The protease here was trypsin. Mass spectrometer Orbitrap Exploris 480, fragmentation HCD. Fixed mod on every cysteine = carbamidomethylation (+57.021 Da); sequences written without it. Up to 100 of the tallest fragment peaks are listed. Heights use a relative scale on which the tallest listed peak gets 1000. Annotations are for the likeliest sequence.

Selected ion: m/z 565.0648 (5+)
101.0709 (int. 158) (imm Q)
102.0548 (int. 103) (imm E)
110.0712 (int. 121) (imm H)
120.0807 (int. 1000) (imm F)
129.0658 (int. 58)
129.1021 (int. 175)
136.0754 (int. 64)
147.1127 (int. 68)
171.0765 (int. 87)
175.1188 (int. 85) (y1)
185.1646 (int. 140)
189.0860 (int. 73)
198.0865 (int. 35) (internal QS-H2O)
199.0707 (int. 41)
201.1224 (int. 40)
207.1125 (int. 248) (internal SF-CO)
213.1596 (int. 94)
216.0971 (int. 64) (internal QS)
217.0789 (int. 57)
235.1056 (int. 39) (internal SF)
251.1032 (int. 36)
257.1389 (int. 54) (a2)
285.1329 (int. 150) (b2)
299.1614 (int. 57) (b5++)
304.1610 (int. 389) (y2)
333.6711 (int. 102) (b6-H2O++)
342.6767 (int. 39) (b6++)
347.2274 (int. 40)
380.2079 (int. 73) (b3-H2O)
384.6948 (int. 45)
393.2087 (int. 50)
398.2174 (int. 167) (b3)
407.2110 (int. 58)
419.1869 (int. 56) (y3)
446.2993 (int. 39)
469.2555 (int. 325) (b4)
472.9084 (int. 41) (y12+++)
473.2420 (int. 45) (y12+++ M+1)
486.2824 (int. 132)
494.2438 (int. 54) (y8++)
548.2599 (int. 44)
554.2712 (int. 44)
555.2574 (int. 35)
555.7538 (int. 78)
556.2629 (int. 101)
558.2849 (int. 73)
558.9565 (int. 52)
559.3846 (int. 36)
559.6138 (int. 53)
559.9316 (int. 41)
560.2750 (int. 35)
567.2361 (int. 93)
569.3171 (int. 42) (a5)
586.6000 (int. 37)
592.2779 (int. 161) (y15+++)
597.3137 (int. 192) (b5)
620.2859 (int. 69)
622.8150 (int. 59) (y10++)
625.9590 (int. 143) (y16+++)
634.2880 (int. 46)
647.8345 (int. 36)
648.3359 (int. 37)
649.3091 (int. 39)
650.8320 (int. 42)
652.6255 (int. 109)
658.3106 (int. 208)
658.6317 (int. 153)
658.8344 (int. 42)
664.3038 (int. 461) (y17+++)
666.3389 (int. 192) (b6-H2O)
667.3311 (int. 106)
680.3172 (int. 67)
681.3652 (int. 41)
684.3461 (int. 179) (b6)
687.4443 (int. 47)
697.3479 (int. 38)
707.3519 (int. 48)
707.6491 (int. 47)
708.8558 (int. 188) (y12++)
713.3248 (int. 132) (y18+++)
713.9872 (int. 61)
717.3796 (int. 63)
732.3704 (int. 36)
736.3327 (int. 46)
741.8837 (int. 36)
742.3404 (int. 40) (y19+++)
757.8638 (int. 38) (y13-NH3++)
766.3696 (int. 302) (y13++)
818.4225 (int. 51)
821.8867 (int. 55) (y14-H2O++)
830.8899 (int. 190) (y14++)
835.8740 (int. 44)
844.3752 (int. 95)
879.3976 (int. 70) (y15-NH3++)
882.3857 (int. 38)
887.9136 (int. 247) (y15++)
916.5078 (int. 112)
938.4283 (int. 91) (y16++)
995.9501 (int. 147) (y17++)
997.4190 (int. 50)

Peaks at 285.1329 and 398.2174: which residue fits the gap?
That is a gap of 113.0845, so it matches leucine or isoleucine (L/I) (residue mass 113.0841).

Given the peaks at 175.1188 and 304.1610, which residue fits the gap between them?
Gap: 129.0422 | Match: glutamate (E) | Residue mass: 129.0426

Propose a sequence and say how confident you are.
HFLAQSFN[Deamidated]TNEDTAEKLRSPDDER [fairly confident, 95%]